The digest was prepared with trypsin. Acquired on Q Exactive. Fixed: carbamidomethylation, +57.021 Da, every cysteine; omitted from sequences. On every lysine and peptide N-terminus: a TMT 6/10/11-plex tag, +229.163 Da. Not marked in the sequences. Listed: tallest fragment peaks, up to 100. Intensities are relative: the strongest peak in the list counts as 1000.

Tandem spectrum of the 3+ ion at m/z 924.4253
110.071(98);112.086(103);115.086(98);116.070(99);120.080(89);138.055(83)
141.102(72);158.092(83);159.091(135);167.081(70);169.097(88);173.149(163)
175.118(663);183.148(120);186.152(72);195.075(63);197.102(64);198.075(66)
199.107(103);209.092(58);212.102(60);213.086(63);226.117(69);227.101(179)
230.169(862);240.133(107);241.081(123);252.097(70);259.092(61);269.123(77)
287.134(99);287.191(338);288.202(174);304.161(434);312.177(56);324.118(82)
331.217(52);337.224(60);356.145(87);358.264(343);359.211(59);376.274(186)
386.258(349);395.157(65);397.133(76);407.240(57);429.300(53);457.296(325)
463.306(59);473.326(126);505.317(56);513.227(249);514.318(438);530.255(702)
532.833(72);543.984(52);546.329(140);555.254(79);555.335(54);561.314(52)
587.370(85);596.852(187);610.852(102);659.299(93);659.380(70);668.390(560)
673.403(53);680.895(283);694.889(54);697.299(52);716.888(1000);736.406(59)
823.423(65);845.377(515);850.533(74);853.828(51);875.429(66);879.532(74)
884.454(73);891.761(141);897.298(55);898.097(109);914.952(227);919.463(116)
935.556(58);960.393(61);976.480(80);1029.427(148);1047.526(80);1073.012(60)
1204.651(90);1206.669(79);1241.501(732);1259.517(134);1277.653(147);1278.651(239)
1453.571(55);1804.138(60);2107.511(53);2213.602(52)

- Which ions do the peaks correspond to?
  Imm-R-17 112.086
y(1)-17 158.092
Imm-W 159.091
y(1) 175.118
internal-EP-28 199.107
internal-EP-18 209.092
internal-GPG 212.102
internal-PD 213.086
internal-AGP 226.117
internal-EP 227.101
whole tag 230.169
internal-EE-18 241.081
internal-EE 259.092
y(2)-17 287.134
b(1) 287.191
y(2) 304.161
internal-EPE 356.145
a(2) 358.264
b(2) 386.258
a(3) 429.300
b(3) 457.296
y(4)-17 513.227
b(4) 514.318
y(4) 530.255
b(10)^2 546.329
b(11)^2 610.852
y(5) 659.299
b(12)^2 659.380
b(6) 668.390
b(13)^2 716.888
y(6) 845.377
precursor-98^3 891.761
b(17)-98^2 914.952
b(9) 935.556
y(8)-98 1029.427
y(10)-98 1241.501
y(12)-98 1453.571

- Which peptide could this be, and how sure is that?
  GVAGPGPIGREPDPDS[Phospho]DWEPEER (0.99)

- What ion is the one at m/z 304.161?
  Ion: y(2). m/z: 304.161. Corresponds to the last 2 residues (ER), charge 1+.

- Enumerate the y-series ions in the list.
  y1, y2, y4, y5 and y6.

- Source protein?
  Neugrin (NGRN, Q9NPE2), residues 26 to 48.

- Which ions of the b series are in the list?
  b1, b2, b3, b4, b6, b9, b10, b11, b12 and b13.